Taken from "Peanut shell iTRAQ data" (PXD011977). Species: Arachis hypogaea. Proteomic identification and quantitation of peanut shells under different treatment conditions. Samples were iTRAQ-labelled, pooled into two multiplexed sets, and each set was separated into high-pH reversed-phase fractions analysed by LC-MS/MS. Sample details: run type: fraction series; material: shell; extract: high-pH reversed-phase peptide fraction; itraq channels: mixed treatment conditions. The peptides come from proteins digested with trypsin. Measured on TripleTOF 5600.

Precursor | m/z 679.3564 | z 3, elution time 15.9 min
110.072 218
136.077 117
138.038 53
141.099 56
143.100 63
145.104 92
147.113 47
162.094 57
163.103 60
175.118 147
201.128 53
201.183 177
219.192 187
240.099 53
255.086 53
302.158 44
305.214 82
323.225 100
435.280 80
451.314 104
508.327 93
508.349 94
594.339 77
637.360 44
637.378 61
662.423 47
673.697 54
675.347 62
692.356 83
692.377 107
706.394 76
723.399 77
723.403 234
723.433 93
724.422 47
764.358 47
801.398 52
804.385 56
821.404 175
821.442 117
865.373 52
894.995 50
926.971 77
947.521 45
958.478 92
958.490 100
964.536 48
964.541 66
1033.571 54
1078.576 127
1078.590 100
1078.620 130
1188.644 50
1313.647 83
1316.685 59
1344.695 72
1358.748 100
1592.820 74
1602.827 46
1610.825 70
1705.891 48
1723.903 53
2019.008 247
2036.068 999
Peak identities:
175.12: y(1)
435.28: y(3)
692.38: y(5)
821.40: y(6)
958.48: y(7)
1313.65: y(11)
723.40: b(3)
964.54: b(6)
1078.59: b(7)
1344.70: b(9)
801.40: b(11)^2+
675.35: y(5)-NH3
804.39: y(6)-NH3
706.39: b(3)-NH3
947.52: b(6)-NH3
673.70: precursor-NH3^3+
110.07: immonium H
305.21: intact tag
Best candidate: [iTRAQ8plex]-RFN[Deamidated]LAGNHEQEFLR
Assignment confidence: 95%
Formula: C83[13C]7H138N27[15N]O26
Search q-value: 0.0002
Order not fixed by the main ion series: R1-N3, L4-G6, Q10-E11, F12-L13